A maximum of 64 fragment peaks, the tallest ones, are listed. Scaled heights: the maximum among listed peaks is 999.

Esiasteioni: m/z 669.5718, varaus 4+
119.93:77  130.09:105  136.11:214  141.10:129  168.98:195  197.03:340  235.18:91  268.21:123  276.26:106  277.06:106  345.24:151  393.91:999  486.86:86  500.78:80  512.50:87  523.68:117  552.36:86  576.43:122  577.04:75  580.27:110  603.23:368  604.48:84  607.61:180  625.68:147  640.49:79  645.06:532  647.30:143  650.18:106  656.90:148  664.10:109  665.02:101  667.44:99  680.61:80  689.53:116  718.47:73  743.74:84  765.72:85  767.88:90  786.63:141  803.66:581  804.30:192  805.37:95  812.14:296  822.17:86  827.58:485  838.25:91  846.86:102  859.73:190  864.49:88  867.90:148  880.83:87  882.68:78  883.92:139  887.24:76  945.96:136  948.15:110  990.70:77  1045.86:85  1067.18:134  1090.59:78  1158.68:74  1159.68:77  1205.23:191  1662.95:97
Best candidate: VPAPDYVRDIGEIYDADPHFEEK
ID confidence: 0.99
Alternatives: none found
Modifications: none
Chemical formula: C121H175N29O40
Calculated monoisotopic mass: 2674.2551 Da
Backbone bonds with an ion: 10 of 22
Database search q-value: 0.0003
Annotated peaks: 276.26: y_2; 552.36: y_4; 689.53: y_5; 345.24: y_5(2+); 393.91: y_6(2+); 486.86: y_8(2+); 1662.95: y_14; 803.66: y_20(3+); 859.73: y_22(3+); 197.03: b_2; 268.21: b_3; 656.90: b_12(2+); 130.09: y_1-NH3; 119.93: Imm-F; 136.11: Imm-Y

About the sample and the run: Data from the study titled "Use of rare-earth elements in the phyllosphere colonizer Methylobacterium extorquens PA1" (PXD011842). organism=Methylorubrum extorquens PA1. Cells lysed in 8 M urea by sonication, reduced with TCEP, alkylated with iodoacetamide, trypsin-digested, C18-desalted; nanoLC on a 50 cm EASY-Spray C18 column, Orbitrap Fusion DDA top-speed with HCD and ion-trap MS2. Recorded for this sample: strain: PA1; material: bacterial cells. The protein sample was treated with trypsin for digestion. Measured on Orbitrap Fusion (HCD). Low-resolution MS/MS; allow 0.5 m/z on fragment masses.